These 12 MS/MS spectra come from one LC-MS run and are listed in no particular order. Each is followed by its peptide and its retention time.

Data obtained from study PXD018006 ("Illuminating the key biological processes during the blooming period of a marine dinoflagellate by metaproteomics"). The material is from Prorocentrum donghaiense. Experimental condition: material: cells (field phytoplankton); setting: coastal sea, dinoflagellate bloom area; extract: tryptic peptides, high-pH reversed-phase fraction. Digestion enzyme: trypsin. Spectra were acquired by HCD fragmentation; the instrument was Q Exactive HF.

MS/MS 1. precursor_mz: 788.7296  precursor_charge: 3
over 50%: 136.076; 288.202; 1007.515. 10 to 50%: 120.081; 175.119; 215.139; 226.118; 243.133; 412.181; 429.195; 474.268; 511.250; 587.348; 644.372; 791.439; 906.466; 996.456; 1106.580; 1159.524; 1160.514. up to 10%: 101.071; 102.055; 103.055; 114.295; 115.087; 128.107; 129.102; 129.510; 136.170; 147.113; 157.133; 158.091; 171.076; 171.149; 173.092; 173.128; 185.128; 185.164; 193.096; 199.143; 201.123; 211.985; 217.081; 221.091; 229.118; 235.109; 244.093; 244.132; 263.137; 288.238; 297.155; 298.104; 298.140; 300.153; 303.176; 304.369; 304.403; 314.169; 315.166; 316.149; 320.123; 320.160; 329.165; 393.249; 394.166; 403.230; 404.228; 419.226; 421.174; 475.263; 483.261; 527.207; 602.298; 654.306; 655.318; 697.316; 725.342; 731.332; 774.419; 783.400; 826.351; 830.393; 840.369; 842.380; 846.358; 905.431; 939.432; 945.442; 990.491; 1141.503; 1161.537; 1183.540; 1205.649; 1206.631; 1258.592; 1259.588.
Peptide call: LEADPQADVGYVVTDFGIADLR (99%)
Peak annotations: immonium Q 101.071 | immonium E 102.055 | immonium F 120.081 | immonium Y 136.076 | int. IA-CO 157.133 | y1-NH3 158.091 | int. VV-CO 171.149 | int. VT-CO 173.128 | y1 175.119 | int. IA 185.128 | int. GY-CO 193.096 | int. VV 199.143 | int. VT 201.123 | a2 215.139 | int. TD 217.081 | int. GY 221.091 | int. PQ 226.118 | int. DL 229.118 | b2 243.133 | int. YV 263.137 | y2 288.202 | int. PQA 297.155 | int. VTD-H2O 298.140 | int. IAD 300.153 | b3 314.169 | int. VTD 316.149 | int. DFG 320.123 | int. VGY 320.160 | y3 403.230 | int. ADPQ 412.181 | int. VGYV 419.226 | int. TDFG 421.174 | b4 429.195 | y4 474.268 | int. PQADV 511.250 | y5 587.348 | y6 644.372 | b6 654.306 | b7 725.342 | y7-NH3 774.419 | y7 791.439 | b8 840.369 | y8 906.466 | b9 939.432 | y9-NH3 990.491 | b10 996.456 | y9 1007.515 | y10 1106.580 | b11-H2O 1141.503 | b11 1159.524 | y11 1205.649 | b12 1258.592 | b12 isotope 1259.588
Eluted at 54.0 min

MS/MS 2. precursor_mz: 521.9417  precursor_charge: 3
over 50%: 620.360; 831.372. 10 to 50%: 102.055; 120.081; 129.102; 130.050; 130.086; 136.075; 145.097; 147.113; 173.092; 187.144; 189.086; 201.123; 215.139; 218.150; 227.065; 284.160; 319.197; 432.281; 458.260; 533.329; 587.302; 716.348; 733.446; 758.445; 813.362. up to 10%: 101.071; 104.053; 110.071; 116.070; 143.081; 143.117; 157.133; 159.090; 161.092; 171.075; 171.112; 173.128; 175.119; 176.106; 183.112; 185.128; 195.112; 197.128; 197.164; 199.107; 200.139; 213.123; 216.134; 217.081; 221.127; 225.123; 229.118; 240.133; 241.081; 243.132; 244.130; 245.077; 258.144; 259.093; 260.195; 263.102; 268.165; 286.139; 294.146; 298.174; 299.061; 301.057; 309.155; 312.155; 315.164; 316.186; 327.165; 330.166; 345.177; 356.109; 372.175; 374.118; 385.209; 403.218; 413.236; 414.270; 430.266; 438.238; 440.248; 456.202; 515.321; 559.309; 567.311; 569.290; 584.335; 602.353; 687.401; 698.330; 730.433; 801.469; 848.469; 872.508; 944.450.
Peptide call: KSELEEDISTLTAK (99%)
Peak annotations: immonium E 102.055 | y1-H2O 129.102 | y1-NH3 130.086 | y1 147.113 | int. ST-CO 161.092 | int. ST-H2O 171.075 | b3^2 173.092 | int. TL-CO 187.144 | int. ST 189.086 | int. TL-H2O 197.128 | b2-NH3 199.107 | y2-H2O 200.139 | y2-NH3 201.123 | int. TL 215.139 | b2 216.134 | int. SE 217.081 | y2 218.150 | int. EL-H2O 225.123 | int. ED-H2O 227.065 | int. DI 229.118 | int. EE-H2O 241.081 | int. EL 243.132 | int. ED 245.077 | int. EE 259.093 | int. TLT-H2O 298.174 | int. SEL-H2O 312.155 | int. TLT 316.186 | y3 319.197 | b3-H2O 327.165 | int. SEL 330.166 | b3 345.177 | int. EED-H2O 356.109 | int. ELE 372.175 | int. EED 374.118 | int. STLT 403.218 | y4-H2O 414.270 | a4 430.266 | y4 432.281 | b4-H2O 440.248 | b4 458.260 | y5-H2O 515.321 | y5 533.329 | a5 559.309 | b5-H2O 569.290 | b5 587.302 | y6-H2O 602.353 | y6 620.360 | b6-H2O 698.330 | b6 716.348 | y7 733.446 | b7-H2O 813.362 | b7 831.372 | y8 848.469 | b8 944.450
Eluted at 36.6 min

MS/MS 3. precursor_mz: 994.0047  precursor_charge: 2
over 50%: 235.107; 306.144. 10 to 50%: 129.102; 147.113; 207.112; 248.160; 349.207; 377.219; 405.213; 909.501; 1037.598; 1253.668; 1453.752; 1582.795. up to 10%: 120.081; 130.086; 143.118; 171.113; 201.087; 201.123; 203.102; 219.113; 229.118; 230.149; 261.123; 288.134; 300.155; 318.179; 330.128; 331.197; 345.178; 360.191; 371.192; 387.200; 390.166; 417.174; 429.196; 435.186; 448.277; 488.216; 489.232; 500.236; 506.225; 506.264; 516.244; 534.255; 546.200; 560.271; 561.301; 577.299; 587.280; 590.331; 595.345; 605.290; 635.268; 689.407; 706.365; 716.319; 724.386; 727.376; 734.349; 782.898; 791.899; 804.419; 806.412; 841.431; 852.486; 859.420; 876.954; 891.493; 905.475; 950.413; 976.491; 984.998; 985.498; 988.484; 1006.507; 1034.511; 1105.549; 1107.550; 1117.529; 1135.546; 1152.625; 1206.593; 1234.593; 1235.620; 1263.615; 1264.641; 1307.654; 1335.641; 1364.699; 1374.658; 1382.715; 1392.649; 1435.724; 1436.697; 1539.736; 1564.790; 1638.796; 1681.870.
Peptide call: SFAVEAETDKGKEFVTTK (99%)
Peak annotations: immonium F 120.081 | y1-H2O 129.102 | y1-NH3 130.086 | int. AV-CO 143.118 | y1 147.113 | int. AV 171.113 | int. EA 201.087 | int. VT 201.123 | int. TT 203.102 | a2 207.112 | int. FA 219.113 | int. VE 229.118 | y2-H2O 230.149 | b2 235.107 | y2 248.160 | b3-H2O 288.134 | int. AVE 300.155 | b3 306.144 | int. FAV 318.179 | int. EAE 330.128 | y3-H2O 331.197 | int. TDK 345.178 | y3 349.207 | int. AVEA 371.192 | a4 377.219 | b4-H2O 387.200 | b4 405.213 | int. VEAE 429.196 | y4 448.277 | b5-H2O 516.244 | b5 534.255 | a6 577.299 | b6-H2O 587.280 | y5 595.345 | b6 605.290 | b7-H2O 716.319 | y6 724.386 | y13^2 727.376 | y14-H2O^2 782.898 | y14^2 791.899 | y15^2 841.431 | y7 852.486 | y16^2 876.954 | y8-H2O 891.493 | y8 909.501 | b9 950.413 | prec-H2O^2 984.998 | prec-NH3^2 985.498 | y9 1037.598 | y10 1152.625 | a12 1235.620 | y11 1253.668 | b12 1263.615 | y12-H2O 1364.699 | b13-H2O 1374.658 | y12 1382.715 | b13 1392.649 | y13 1453.752 | b14 1539.736 | y14-H2O 1564.790 | y14 1582.795 | b15 1638.796 | y15 1681.870
Eluted at 27.0 min

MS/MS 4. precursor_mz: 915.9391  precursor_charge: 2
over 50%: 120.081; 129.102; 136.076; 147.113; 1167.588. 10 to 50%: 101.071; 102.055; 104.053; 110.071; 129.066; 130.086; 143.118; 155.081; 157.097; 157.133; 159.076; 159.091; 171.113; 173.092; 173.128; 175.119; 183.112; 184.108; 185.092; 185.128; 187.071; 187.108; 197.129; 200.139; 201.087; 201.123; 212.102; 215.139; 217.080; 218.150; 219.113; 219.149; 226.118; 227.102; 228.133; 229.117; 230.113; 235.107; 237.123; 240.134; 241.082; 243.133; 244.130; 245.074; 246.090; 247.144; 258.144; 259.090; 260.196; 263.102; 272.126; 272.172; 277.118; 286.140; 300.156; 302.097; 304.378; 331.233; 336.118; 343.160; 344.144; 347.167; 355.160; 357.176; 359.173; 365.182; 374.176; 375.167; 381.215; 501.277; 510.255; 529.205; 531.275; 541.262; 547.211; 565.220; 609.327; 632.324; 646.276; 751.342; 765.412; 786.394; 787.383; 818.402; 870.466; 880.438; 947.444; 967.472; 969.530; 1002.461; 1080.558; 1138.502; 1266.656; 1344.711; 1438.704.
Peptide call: AGTYGDVSLSDGVVEYAK (99%)
Peak annotations: a2 101.071 | immonium E 102.055 | b2 129.066 | y1-H2O 129.102 | y1-NH3 130.086 | immonium Y 136.076 | y1 147.113 | y2-H2O 200.139 | y2-NH3 201.123 | b3-H2O 212.102 | y2 218.150 | b3 230.113 | int. GDV 272.126 | int. YGD 336.118 | b4-H2O 375.167 | y3 381.215 | y4 510.255 | b6-H2O 547.211 | b6 565.220 | y5 609.327 | b7-H2O 646.276 | y7 765.412 | y8 880.438 | y9 967.472 | y10 1080.558 | y11 1167.588 | y12 1266.656 | y14 1438.704
Eluted at 53.8 min

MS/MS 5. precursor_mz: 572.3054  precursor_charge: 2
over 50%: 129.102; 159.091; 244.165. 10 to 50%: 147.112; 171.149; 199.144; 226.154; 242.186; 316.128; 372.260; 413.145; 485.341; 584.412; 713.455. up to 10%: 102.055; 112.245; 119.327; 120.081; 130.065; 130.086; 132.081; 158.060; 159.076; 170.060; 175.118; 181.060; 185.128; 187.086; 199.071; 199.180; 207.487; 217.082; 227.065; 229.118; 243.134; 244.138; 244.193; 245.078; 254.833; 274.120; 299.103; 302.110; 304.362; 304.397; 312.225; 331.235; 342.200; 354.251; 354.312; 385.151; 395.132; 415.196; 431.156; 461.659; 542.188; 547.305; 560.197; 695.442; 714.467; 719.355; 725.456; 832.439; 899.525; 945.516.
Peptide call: EDWEVLKPK (99%)
Peak annotations: a1 102.055 | y1-H2O 129.102 | y1-NH3 130.086 | y1 147.112 | immonium W 159.091 | a2 217.082 | y2-H2O 226.154 | b2-H2O 227.065 | int. EV 229.118 | int. LK 242.186 | y2 244.165 | b2 245.078 | int. WE 316.128 | int. EVL 342.200 | y3-H2O 354.251 | y3 372.260 | b3-H2O 413.145 | int. WEV 415.196 | b3 431.156 | y4 485.341 | b4-H2O 542.188 | b4 560.197 | y5 584.412 | y6-H2O 695.442 | y6 713.455 | y7 899.525
Eluted at 28.5 min

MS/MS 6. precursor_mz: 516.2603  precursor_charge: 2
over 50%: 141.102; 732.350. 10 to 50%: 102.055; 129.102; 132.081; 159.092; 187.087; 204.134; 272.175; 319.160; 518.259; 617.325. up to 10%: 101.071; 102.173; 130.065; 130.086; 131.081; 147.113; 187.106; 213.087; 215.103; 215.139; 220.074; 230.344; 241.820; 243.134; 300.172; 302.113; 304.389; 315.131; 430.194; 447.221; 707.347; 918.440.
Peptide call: LWDVAQDGK (99%)
Peak annotations: immonium Q 101.071 | y1-H2O 129.102 | y1-NH3 130.086 | y1 147.113 | immonium W 159.092 | y2-NH3 187.106 | y2 204.134 | int. DV 215.103 | a2 272.175 | b2 300.172 | int. WD 302.113 | int. AQD 315.131 | y3 319.160 | y4-NH3 430.194 | y4 447.221 | y5 518.259 | y6 617.325 | y7 732.350 | y8 918.440
Eluted at 27.2 min

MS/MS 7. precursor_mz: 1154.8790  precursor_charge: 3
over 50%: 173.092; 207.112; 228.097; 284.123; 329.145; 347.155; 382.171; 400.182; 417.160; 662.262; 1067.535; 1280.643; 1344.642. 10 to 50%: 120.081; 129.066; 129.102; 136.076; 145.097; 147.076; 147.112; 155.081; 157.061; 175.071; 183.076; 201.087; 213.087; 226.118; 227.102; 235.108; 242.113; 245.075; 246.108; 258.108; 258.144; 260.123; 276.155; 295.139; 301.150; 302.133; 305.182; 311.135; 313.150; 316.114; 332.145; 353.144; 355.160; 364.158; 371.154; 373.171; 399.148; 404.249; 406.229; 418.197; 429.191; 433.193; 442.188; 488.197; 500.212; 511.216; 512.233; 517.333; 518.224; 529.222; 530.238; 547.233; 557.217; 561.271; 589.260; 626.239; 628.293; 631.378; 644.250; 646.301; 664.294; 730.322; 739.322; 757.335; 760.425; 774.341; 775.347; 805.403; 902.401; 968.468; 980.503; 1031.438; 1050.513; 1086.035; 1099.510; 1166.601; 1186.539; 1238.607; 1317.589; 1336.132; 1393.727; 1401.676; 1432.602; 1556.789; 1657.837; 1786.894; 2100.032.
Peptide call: SSATAEDLPDASFAGQQETYLNVSGYENLKEK (99%)
Peak annotations: immonium F 120.081 | int. AG 129.066 | y1-H2O 129.102 | immonium Y 136.076 | int. AT-CO 145.097 | a2 147.076 | y1 147.112 | int. AT-H2O 155.081 | b2-H2O 157.061 | int. AT 173.092 | b2 175.071 | int. AE-H2O 183.076 | int. AE 201.087 | int. SF-CO 207.112 | int. PD 213.087 | b3-H2O 228.097 | int. SF 235.108 | int. SAT-H2O 242.113 | int. ED 245.075 | b3 246.108 | int. QE 258.108 | y2-H2O 258.144 | int. SAT 260.123 | y2 276.155 | int. PDA 284.123 | int. NVS 301.150 | int. TAE 302.133 | int. AED 316.114 | b4-H2O 329.145 | b4 347.155 | int. PDAS 371.154 | int. ATAE 373.171 | b5-H2O 400.182 | y3 404.249 | int. TAED 417.160 | b5 418.197 | y4 517.333 | int. PDASF 518.224 | b6-H2O 529.222 | b6 547.233 | int. PDASFA 589.260 | y5 631.378 | b7-H2O 644.250 | b7 662.262 | b8-H2O 757.335 | y6 760.425 | b8 775.347 | y8 980.503 | y18^2 1050.513 | y9 1067.535 | y19^2 1086.035 | y10 1166.601 | y22^2 1238.607 | y11 1280.643 | y24-NH3^2 1336.132 | y24^2 1344.642 | y12 1393.727 | y13 1556.789 | y14 1657.837 | y15 1786.894 | y18 2100.032
Eluted at 42.1 min

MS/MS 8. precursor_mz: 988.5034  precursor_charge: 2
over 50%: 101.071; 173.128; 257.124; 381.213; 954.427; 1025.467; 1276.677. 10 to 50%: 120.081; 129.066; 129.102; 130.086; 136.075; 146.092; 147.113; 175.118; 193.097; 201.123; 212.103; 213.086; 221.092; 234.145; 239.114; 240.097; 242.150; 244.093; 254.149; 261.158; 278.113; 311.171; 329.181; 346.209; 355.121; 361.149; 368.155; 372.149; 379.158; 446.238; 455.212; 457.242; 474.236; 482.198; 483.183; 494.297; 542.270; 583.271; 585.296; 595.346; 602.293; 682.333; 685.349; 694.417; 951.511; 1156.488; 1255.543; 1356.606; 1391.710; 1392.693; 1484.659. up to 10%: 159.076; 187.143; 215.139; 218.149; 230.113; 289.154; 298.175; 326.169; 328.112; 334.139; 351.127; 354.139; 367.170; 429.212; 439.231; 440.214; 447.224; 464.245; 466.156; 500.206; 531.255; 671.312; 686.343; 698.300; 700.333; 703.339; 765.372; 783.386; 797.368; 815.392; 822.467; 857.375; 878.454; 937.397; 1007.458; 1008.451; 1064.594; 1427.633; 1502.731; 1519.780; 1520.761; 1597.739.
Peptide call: SLQQQDPDIEQVTIFSK (99%)
Peak annotations: immonium Q 101.071 | immonium F 120.081 | y1-H2O 129.102 | y1-NH3 130.086 | y1 147.113 | a2 173.128 | b2 201.123 | y2 234.145 | b3-H2O 311.171 | int. PDI 326.169 | int. DPD 328.112 | b3 329.181 | int. QQD 372.149 | y3 381.213 | b4-H2O 439.231 | b4-NH3 440.214 | int. PDIE 455.212 | b4 457.242 | y4 494.297 | int. QQQD 500.206 | int. PDIEQ 583.271 | b5 585.296 | y5 595.346 | y6 694.417 | b6 700.333 | b7 797.368 | y7 822.467 | y8 951.511 | b9-NH3 1008.451 | y9 1064.594 | y11 1276.677 | y12 1391.710 | y13-NH3 1502.731 | y13 1519.780
Eluted at 41.0 min

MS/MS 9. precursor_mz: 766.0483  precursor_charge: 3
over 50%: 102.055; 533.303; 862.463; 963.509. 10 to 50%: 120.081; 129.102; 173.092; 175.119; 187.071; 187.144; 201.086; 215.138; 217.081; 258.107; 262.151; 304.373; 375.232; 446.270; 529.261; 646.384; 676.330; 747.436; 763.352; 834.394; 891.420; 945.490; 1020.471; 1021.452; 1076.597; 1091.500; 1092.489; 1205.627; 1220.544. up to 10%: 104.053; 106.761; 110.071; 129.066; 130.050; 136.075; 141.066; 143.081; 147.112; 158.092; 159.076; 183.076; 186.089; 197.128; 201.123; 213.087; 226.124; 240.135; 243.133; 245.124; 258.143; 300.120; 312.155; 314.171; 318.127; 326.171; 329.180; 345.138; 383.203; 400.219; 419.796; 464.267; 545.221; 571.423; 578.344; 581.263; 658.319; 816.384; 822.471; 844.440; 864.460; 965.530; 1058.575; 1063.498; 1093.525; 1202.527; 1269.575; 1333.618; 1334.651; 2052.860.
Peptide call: KEAAEFSAGEAELTDTLSALSR (99%)
Peak annotations: immonium E 102.055 | immonium F 120.081 | int. AG 129.066 | int. SA-H2O 141.066 | int. AA 143.081 | y1-NH3 158.092 | int. SA 159.076 | int. EA-CO 173.092 | y1 175.119 | int. EA-H2O 183.076 | int. GE 187.071 | int. LT-CO 187.144 | int. LT-H2O 197.128 | int. EA 201.086 | int. LS 201.123 | int. LT 215.138 | int. TD 217.081 | b2-H2O 240.135 | int. EL 243.133 | y2-NH3 245.124 | int. AGE 258.107 | b2 258.143 | y2 262.151 | int. TDT-H2O 300.120 | b3-NH3 312.155 | int. AEL 314.171 | int. TDT 318.127 | b3 329.180 | int. SAGE 345.138 | y3 375.232 | b4 400.219 | y4 446.270 | b5 529.261 | y5 533.303 | y6 646.384 | b6-H2O 658.319 | b6 676.330 | y7 747.436 | b7 763.352 | b8-H2O 816.384 | b8 834.394 | y8-H2O 844.440 | y8 862.463 | b9 891.420 | y9-H2O 945.490 | y9 963.509 | b10 1020.471 | y10-H2O 1058.575 | a11 1063.498 | y10 1076.597 | b11 1091.500 | b12-H2O 1202.527 | y11 1205.627 | b12 1220.544 | b13 1333.618
Eluted at 51.4 min

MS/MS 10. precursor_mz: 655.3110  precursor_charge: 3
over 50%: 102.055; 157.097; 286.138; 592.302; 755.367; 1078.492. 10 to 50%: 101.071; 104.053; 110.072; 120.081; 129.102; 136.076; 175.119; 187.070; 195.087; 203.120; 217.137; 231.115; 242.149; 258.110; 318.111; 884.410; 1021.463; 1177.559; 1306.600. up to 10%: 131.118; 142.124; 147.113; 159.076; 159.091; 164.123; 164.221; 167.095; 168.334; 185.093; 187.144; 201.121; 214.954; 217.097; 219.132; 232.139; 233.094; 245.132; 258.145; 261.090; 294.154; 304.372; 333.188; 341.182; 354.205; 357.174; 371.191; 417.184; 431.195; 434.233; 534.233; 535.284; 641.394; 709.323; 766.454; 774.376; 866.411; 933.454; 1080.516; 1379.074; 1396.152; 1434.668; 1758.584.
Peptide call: VGEMLQEVGHEYGTTTGR (99%)
Peak annotations: immonium Q 101.071 | immonium E 102.055 | immonium M 104.053 | immonium H 110.072 | a2 129.102 | immonium Y 136.076 | b2 157.097 | int. GT 159.076 | y3^2 167.095 | y1 175.119 | int. GE 187.070 | int. GH 195.087 | int. ML-CO 217.137 | y2 232.139 | int. EM-CO 233.094 | int. LQ 242.149 | int. ML 245.132 | int. QE 258.110 | a3 258.145 | int. EM 261.090 | b3 286.138 | int. VGH 294.154 | int. GEM 318.111 | y3 333.188 | int. QEV 357.174 | int. LQE 371.191 | b4 417.184 | int. GEML 431.195 | y4 434.233 | y5 535.284 | y6 592.302 | y13-NH3^2 709.323 | y7 755.367 | y14^2 774.376 | y8-H2O 866.411 | y8 884.410 | y9 1021.463 | y10 1078.492 | b10 1080.516 | y11 1177.559 | y12 1306.600 | y13 1434.668
Eluted at 31.7 min

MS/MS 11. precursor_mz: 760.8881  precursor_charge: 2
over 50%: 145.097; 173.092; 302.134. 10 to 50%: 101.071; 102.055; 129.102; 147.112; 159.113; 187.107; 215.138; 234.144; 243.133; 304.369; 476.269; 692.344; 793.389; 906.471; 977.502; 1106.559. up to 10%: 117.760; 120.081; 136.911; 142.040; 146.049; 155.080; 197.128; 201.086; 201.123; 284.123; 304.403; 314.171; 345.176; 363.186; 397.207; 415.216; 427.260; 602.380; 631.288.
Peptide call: TAEIEALTSEIESK (99%)
Peak annotations: immonium E 102.055 | y1-H2O 129.102 | a2 145.097 | y1 147.112 | b2-H2O 155.080 | b2 173.092 | int. LT-H2O 197.128 | int. AE 201.086 | int. LT 215.138 | y2 234.144 | int. EI 243.133 | b3-H2O 284.123 | b3 302.134 | int. AEI 314.171 | y3-H2O 345.176 | y3 363.186 | b4 415.216 | y4 476.269 | y6 692.344 | y7 793.389 | y8 906.471 | y9 977.502 | y10 1106.559
Eluted at 42.0 min

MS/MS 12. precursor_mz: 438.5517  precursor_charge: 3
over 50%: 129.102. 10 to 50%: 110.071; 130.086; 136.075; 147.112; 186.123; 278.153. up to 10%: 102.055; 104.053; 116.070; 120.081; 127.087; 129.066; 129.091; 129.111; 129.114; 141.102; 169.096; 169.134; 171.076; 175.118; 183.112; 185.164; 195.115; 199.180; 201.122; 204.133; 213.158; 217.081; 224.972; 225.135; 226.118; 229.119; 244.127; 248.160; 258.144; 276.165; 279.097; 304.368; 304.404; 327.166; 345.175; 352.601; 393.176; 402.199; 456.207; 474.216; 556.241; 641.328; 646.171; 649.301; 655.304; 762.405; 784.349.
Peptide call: GKTDKEVYDMK (99%)
Peak annotations: immonium E 102.055 | immonium M 104.053 | y1-H2O 129.102 | y1-NH3 130.086 | immonium Y 136.075 | y1 147.112 | b2-NH3 169.096 | b2 186.123 | y2 278.153 | int. KTD-H2O 327.166 | int. KTD 345.175 | y3 393.176 | b4 402.199 | int. TDKE 474.216 | y4 556.241 | b6-H2O 641.328 | y5 655.304 | y6 784.349
Eluted at 14.1 min